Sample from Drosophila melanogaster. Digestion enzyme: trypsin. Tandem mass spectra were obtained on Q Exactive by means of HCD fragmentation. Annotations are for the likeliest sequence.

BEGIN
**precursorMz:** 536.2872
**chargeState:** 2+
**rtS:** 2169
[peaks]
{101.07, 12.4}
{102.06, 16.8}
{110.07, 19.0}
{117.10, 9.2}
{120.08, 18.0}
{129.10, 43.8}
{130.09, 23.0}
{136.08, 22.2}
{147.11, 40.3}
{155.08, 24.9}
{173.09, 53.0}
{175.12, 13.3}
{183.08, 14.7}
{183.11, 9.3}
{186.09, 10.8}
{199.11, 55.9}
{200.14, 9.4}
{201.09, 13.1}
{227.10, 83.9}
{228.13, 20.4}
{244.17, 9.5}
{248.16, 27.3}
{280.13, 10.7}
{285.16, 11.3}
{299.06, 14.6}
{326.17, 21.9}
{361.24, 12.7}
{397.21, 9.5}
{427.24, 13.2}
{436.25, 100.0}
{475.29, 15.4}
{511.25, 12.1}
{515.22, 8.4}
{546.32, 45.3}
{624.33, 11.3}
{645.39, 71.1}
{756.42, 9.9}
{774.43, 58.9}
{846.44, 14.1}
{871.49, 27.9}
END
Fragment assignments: y8²⁺ 436.25, int PE 227.10, y6 645.39, y7 774.43, int PE-CO 199.11, a2 173.09, y5 546.32, y1-H2O 129.10, y1 147.11, y8 871.49, y2 248.16, y1-NH3 130.09, int PEV 326.17, int NL 228.13, a1 102.06, y4 475.29, b2-H2O 183.08, y8-H2O²⁺ 427.24, b2 201.09, y3 361.24, int PEVAN 511.25, int PEVANL 624.33, int VAN 285.16, int AN 186.09, b3-H2O 280.13, y7-H2O 756.42, int APEV 397.21, int NL-CO 200.14
Possible identities:
* EAPEVANLTK: 99%
PTMs: none
Molecular formula: C46H78N12O17
Calculated monoisotopic mass: 1070.5608 Da
Matched intensity: 83%
Bond coverage: 8 of 9
Source protein: RNA helicase (Dmel\CG7878, Q7K4L8)
Protein positions: 238-247
Protein's organism: Drosophila melanogaster
Precursor neutral mass: 1070.560 Da